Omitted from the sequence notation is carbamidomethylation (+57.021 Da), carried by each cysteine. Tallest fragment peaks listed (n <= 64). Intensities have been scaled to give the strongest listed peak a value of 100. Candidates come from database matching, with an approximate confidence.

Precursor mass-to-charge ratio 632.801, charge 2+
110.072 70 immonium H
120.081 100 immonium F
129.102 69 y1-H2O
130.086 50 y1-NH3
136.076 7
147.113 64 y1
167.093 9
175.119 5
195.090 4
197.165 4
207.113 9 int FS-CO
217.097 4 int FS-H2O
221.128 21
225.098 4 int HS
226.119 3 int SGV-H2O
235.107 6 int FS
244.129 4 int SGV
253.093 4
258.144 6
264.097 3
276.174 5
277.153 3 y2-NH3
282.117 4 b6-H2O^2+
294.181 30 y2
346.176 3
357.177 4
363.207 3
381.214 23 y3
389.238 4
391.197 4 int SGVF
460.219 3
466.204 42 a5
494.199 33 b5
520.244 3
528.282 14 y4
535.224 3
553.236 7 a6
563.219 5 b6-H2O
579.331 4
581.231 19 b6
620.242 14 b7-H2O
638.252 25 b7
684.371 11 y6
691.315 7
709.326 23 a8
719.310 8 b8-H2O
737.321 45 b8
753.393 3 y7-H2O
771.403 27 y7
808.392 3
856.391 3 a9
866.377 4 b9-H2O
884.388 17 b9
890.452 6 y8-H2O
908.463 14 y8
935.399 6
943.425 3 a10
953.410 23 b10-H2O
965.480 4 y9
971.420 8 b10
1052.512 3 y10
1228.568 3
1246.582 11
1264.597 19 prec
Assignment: (pyro)-QTSGHSGVFSFK, very high
Modified residues: cyclisation to pyroglutamate on the N-terminus
Calculated mass: 1263.5884 Da
Explained intensity: 87%
Bond coverage: 10 of 11
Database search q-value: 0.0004

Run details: The study's record names Spodoptera frugiperda and Trichoplusia ni. Sample details: strain: Sf21; material: cells; extract: tryptic peptides, high pH reversed-phase prefractionated; method: MaxQuant Andromeda peak list, HCD FTMS. Protease: trypsin. Where isotope peaks gave a fragment's charge, it was converted to its singly charged m/z.